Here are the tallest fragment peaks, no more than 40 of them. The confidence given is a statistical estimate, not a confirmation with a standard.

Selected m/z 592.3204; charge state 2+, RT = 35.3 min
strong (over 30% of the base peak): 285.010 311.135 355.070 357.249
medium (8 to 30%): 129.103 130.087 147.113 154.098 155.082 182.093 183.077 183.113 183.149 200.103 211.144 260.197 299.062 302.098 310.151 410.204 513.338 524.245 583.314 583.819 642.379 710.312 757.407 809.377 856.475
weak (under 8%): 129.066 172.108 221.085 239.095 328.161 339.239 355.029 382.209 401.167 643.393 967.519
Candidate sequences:
* QAQVDEGVPLK: 99%
Mods: none
Formula: C51H86N14O18
Precursor error: +1.5 ppm
Intensity explained: 70%
From protein: ERI1 exoribonuclease 2 (ERI2, A8K979)
Protein positions: 101-111
Organism: Homo sapiens
Neutral mass: 1182.626 Da
Ions assigned: {"147.113": "y1 +K", "260.197": "y2 +L", "357.249": "y3 +P", "513.338": "y5 +GV", "642.379": "y6 +E", "757.407": "y7 +D", "856.475": "y8 +V", "200.103": "b2 +QA", "328.161": "b3 +Q", "129.103": "y1-H2O", "130.087": "y1-NH3", "339.239": "y3-H2O", "182.093": "b2-H2O", "183.077": "b2-NH3", "310.151": "b3-H2O", "311.135": "b3-NH3", "410.204": "b4-NH3", "524.245": "b5-H2O", "710.312": "b7-H2O", "809.377": "b8-H2O", "172.108": "a2", "583.314": "precursor-H2O++", "183.149": "PL-CO internal", "211.144": "PL internal", "302.098": "DEG internal", "401.167": "VDEG internal", "583.819": "precursor-H2O++ isotope"}

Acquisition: Organism(s): Homo sapiens. Proteolysis: trypsin. Fragmentation: HCD.